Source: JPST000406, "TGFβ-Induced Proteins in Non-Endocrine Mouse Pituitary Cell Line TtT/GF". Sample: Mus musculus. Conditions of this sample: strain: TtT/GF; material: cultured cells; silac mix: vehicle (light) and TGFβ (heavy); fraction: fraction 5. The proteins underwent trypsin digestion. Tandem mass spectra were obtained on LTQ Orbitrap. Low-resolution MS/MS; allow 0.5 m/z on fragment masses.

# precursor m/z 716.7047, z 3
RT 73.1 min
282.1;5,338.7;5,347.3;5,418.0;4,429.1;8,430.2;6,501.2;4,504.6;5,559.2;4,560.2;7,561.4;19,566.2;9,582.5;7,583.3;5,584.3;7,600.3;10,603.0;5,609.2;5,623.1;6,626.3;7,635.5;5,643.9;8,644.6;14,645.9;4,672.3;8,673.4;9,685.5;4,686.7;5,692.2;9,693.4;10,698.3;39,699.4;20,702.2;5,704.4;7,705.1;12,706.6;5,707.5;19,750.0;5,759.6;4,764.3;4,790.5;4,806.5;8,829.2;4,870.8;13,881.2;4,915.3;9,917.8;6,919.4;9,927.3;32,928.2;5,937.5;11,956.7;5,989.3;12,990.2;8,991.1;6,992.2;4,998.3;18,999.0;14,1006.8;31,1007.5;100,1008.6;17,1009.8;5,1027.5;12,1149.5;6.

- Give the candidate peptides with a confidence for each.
  K(+6.02)C(+57.02)LELFTELAEDK(+6.02)ENYK(+6.02) (high)

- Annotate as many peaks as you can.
  - 347.3: y5++
- 559.2: y4
- 561.4: y9++
- 693.4: y5
- 750.0: y12++
- 790.5: y6-H2O
- 806.5: y13++
- 870.8: y14++
- 919.4: y7-H2O
- 927.3: y15++
- 937.5: y7
- 1007.5: y16++
- 1027.5: b8

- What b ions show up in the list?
  b8.

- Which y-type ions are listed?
  y4, y5, y7, y9, y12, y13, y14, y15 and y16.